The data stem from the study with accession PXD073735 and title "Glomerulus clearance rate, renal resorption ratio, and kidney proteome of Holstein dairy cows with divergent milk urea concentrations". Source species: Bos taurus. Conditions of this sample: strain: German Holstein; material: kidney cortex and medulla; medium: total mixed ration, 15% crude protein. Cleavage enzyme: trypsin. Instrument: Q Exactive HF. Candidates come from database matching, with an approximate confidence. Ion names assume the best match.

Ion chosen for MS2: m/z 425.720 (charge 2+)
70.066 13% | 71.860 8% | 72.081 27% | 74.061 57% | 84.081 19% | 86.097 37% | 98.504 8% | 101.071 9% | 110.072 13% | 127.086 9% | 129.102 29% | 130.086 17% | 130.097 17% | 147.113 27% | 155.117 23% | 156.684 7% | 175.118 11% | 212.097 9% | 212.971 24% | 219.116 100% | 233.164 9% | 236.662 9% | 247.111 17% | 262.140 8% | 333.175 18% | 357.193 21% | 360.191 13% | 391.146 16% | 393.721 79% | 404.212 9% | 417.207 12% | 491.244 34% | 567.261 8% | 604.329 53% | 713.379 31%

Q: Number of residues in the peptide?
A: Peptide length = 8 residues.

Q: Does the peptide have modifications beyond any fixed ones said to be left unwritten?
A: Yes, it bears oxidation on M1.

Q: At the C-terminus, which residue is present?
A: K = lysine.

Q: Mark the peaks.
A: 219.116 [a2] | 393.721 [precursor-64(2+)] | 604.329 [y6] | 86.097 [immonium L/I] | 491.244 [y5] | 129.102 [y1-18] | 147.113 [y1] | 72.081 [immonium V] | 84.081 [immonium K-17] | 333.175 [y3] | 247.111 [b2] | 130.086 [y1-17] | 360.191 [b3] | 417.207 [precursor-17(2+)] | 404.212 [y4] | 262.140 [y2]

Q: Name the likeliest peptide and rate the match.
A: M(ox)VLSAADK
Certainty: confident
Not ruled out: -

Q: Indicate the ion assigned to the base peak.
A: The peak at m/z 219.116 comes from a2, that is, the first 2 residues (MV), charge 1+, minus CO.

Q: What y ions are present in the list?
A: y1, y2, y3, y4, y5 and y6.

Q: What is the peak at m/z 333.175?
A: The peak at m/z 333.175 belongs to y3, i.e. the last 3 residues (ADK), charge 1+.